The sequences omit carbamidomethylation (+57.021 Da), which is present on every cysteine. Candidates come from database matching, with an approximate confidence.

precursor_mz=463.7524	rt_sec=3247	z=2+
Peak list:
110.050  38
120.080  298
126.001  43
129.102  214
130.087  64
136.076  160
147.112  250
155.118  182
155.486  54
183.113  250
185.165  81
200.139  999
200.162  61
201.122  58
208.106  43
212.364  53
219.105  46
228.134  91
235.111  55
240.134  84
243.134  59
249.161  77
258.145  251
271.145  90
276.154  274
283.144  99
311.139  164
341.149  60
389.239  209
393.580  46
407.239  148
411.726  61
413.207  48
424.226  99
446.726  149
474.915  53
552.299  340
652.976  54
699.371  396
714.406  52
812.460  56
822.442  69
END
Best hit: NLFYIEK
Confidence: 0.99
Mods: none
Intensity explained: 67%
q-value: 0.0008
Protein: Desmocollin-1 (DSC1, Q08554)
Position in protein: 183-189
Species: Homo sapiens
Measured neutral mass: 925.490 Da
What each peak is: y1 147.11, y2 276.15, y3 389.24, y4 552.30, y5 699.37, y6 812.46, b2 228.13, y1-H2O 129.10, y1-NH3 130.09, y2-H2O 258.15, a2 200.14, internal IE 243.13, internal FY-CO 283.14, internal FY 311.14, internal LFY 424.23, imm. F 120.08, imm. Y 136.08

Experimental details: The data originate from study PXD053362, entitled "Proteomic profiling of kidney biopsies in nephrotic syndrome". Sampled organism(s): Homo sapiens. FFPE biopsy sections laser-microdissected (glomeruli, tubulointerstitium); SDS lysis with ultrasonication, S-Trap trypsin digestion, Oligo R3 desalting; nanoLC on CSH C18 column with UltiMate 3000 coupled to Orbitrap Exploris 480, label-free DDA, MaxQuant. Sample conditions: material: laser-microdissected kidney biopsy tissue (FFPE); clinical group: idiopathic nephrotic syndrome. Digested with trypsin. Instrument: Orbitrap Exploris 480, HCD.